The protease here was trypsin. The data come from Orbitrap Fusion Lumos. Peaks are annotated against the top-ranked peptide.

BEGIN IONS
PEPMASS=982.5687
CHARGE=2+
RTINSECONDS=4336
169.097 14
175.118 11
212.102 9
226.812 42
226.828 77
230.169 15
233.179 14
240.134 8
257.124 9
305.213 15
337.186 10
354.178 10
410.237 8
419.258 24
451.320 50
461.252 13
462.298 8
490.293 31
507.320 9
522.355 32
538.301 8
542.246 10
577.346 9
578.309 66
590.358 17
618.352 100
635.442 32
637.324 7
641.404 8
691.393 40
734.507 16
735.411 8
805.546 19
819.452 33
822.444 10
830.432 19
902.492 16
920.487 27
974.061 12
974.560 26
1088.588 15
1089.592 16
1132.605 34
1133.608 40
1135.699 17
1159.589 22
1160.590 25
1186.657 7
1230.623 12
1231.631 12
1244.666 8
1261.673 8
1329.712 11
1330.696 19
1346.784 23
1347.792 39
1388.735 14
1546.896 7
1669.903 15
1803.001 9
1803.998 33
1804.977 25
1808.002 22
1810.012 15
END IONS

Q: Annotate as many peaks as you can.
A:
- 451.320: y(1) +K[+304.2071]
- 522.355: y(2) +A
- 635.442: y(3) +L
- 734.507: y(4) +V
- 805.546: y(5) +A
- 1346.784: y(10)
- 419.258: b(1) +[+304.2071]-N
- 490.293: b(2) +A
- 618.352: b(3) +Q
- 830.432: b(5) +PD
- 1159.589: b(8) +TLD
- 1230.623: b(9) +A
- 462.298: a(2)
- 590.358: a(3)
- 974.061: precursor-NH3²⁺
- 542.246: internal PDTLD
- 305.213: intact tag
- 974.560: precursor-NH3²⁺+i
- 1160.590: b(8)+i
- 1231.631: b(9)+i

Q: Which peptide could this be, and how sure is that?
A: [+304.2071]-NAQPDTLDAVLAK[+304.2071] [confident]

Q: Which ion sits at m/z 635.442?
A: m/z 635.442 is due to y(3), that is, the last 3 residues (LAK), charge 1+.